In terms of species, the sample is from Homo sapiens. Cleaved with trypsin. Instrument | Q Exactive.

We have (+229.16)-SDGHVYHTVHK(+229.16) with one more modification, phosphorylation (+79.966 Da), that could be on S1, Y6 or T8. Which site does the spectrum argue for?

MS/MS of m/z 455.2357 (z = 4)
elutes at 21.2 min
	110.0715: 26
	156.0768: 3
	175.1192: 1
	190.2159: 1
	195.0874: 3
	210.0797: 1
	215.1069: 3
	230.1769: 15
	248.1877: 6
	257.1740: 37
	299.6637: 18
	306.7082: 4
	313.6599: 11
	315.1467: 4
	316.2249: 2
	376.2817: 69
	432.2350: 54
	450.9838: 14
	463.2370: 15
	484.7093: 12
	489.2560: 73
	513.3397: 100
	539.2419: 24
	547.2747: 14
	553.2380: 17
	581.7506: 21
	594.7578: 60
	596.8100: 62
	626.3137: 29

The position is Y6, as in (+229.16)-SDGHVY(+79.97)HTVHK(+229.16). Looking at b6^2 at 484.7093 and b7^2 at 553.2380, the match is with Y6, not with T8. Judged by b2 at 432.2350, b3 at 489.2560 and y7^2 at 596.8100, the fit is to Y6 and not to S1.

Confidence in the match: 99%
Explained peaks: 110.0715 [immonium H]; 195.0874 [internal GH]; 257.1740 [y2^2]; 306.7082 [y3^2]; 313.6599 [b4^2]; 376.2817 [y1]; 432.2350 [b2]; 450.9838 [precursor-NH3^4]; 484.7093 [b6^2]; 489.2560 [b3]; 513.3397 [y2]; 547.2747 [y6^2]; 553.2380 [b7^2]; 594.7578 [b8-H2O^2]; 596.8100 [y7^2]; 626.3137 [b4]